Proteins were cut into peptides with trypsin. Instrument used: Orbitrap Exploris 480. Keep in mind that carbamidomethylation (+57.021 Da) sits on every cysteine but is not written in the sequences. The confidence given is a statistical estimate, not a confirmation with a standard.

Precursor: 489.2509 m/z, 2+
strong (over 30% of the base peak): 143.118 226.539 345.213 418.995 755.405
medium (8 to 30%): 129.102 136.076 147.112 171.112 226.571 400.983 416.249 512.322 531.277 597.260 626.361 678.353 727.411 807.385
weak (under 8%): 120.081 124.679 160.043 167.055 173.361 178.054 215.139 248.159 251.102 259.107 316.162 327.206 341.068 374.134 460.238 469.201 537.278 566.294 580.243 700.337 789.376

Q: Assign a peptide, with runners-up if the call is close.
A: GIEFDAPTK
Probability: 99%

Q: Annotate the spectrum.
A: [(120.081, "imm F"), (129.102, "y1-H2O"), (143.118, "a2"), (147.112, "y1"), (171.112, "b2"), (248.159, "y2"), (327.206, "y3-H2O"), (345.213, "y3"), (416.249, "y4"), (531.277, "y5"), (678.353, "y6"), (789.376, "y7-H2O"), (807.385, "y7")]

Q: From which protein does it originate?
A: Galactokinase (ENT78_05240, A0A7V4KCZ1, Fervidobacterium pennivorans), residues 57 to 65.

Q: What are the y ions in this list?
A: y1, y2, y3, y4, y5, y6 and y7.